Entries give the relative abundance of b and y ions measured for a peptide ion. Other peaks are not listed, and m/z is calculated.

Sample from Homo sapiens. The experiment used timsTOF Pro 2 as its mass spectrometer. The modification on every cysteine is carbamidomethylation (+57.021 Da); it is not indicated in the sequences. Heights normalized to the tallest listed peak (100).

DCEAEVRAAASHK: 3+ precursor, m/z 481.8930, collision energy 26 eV
> 276.065 <22> = b2+
> 284.172 <11> = y2+
> 370.712 <6> = y7++
> 371.204 <2> = y3+
> 405.107 <9> = b3+
> 420.246 <40> = y8++
> 430.682 <6> = b7++
> 442.241 <8> = y4+
> 466.201 <8> = b8++
> 476.145 <4> = b4+
> 484.767 <11> = y9++
> 501.719 <6> = b9++
> 513.278 <4> = y5+
> 520.286 <75> = y10++
> 584.315 <5> = y6+
> 584.807 <100> = y11++
> 605.187 <3> = b5+
> 664.822 <12> = y12++
> 740.416 <3> = y7+
> 839.485 <3> = y8+
> 1002.431 <3> = b9+
> 1039.564 <3> = y10+
> 1073.468 <2> = b10+
> 1160.500 <2> = b11+

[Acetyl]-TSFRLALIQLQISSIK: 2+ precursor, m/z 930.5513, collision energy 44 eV
> 260.197 <20> = y2+
> 347.229 <61> = y3+
> 434.261 <100> = y4+
> 534.267 <51> = b4+
> 547.345 <60> = y5+
> 647.351 <22> = b5+
> 675.404 <17> = y6+
> 718.388 <43> = b6+
> 788.488 <15> = y7+
> 831.472 <38> = b7+
> 916.546 <33> = y8+
> 944.556 <33> = b8+
> 1029.630 <16> = y9+
> 1072.615 <29> = b9+
> 1142.714 <15> = y10+
> 1185.699 <45> = b10+
> 1213.751 <24> = y11+
> 1313.758 <17> = b11+
> 1326.836 <23> = y12+
> 1426.842 <21> = b12+
> 1513.874 <20> = b13+
> 1600.906 <34> = b14+

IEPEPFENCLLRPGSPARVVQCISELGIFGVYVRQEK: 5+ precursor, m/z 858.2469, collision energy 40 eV
> 243.134 <69> = b2+
> 560.315 <21> = y4+
> 619.848 <39> = y10++
> 648.359 <37> = y11++
> 659.383 <56> = y5+
> 704.901 <54> = y12++
> 822.447 <77> = y6+
> 921.515 <22> = y7+
> 949.496 <82> = y16++
> 956.436 <40> = b8+
> 978.537 <100> = y8+
> 1013.525 <57> = y17++
> 1125.605 <25> = y9+
> 1190.644 <38> = y20++
> 1295.711 <21> = y11+
> 1332.175 <26> = b23++

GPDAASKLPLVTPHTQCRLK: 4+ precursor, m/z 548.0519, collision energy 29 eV
> 270.108 <23> = b3+
> 314.158 <15> = b7++
> 341.146 <37> = b4+
> 370.701 <15> = b8++
> 412.183 <21> = b5+
> 419.227 <12> = b9++
> 471.751 <13> = y7++
> 475.769 <11> = b10++
> 499.215 <9> = b6+
> 520.277 <46> = y8++
> 570.801 <13> = y9++
> 576.329 <12> = y4+
> 620.335 <6> = y10++
> 627.310 <29> = b7+
> 676.877 <58> = y11++
> 704.387 <10> = y5+
> 725.403 <100> = y12++
> 740.394 <19> = b8+
> 781.945 <18> = y13++
> 805.435 <39> = y6+
> 807.436 <11> = b16++
> 837.446 <10> = b9+
> 889.509 <9> = y15++
> 925.027 <9> = y16++
> 942.494 <4> = y7+
> 950.531 <17> = b10+
> 1039.547 <15> = y8+
> 1140.594 <10> = y9+
> 1239.663 <8> = y10+

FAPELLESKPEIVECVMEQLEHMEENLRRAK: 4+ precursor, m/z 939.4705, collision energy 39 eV
> 445.208 <77> = b4+
> 558.292 <47> = b5+
> 642.336 <100> = y10++
> 671.376 <52> = b6+
> 727.401 <86> = b13++
> 763.399 <70> = y12++
> 800.419 <22> = b7+
> 827.428 <76> = y13++
> 957.470 <91> = y15++
> 1007.004 <66> = y16++
> 1015.546 <72> = b9+
> 1015.564 <71> = y8+
> 1115.542 <73> = b19++
> 1241.641 <64> = b11+

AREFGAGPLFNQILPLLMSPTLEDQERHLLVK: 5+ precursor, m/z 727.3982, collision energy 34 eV
> 393.698 <96> = b8++
> 504.257 <41> = b4+
> 523.775 <97> = b10++
> 561.278 <44> = b5+
> 580.796 <62> = b11++
> 632.315 <62> = b6+
> 644.825 <96> = b12++
> 689.337 <76> = b7+
> 690.386 <19> = y11++
> 701.367 <75> = b13++
> 740.910 <78> = y12++
> 757.909 <78> = b14++
> 789.436 <56> = y13++
> 806.436 <46> = b15++
> 832.952 <65> = y14++
> 862.978 <53> = b16++
> 898.472 <81> = y15++
> 899.473 <34> = b9+
> 919.520 <100> = b17++
> 955.014 <87> = y16++
> 1011.556 <94> = y17++
> 1046.542 <49> = b10+
> 1060.083 <94> = y18++
> 1116.625 <44> = y19++
> 1266.680 <32> = y10+
> 1288.643 <15> = b12+

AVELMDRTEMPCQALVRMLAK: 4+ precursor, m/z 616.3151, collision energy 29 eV
> 300.155 <41> = b3+
> 413.239 <41> = b4+
> 451.286 <42> = y8++
> 595.331 <28> = y10++
> 643.857 <100> = y11++
> 709.377 <49> = y12++
> 717.444 <22> = y6+
> 773.899 <30> = y13++
> 815.408 <34> = b7+
> 824.423 <64> = y14++
> 1045.498 <16> = b9+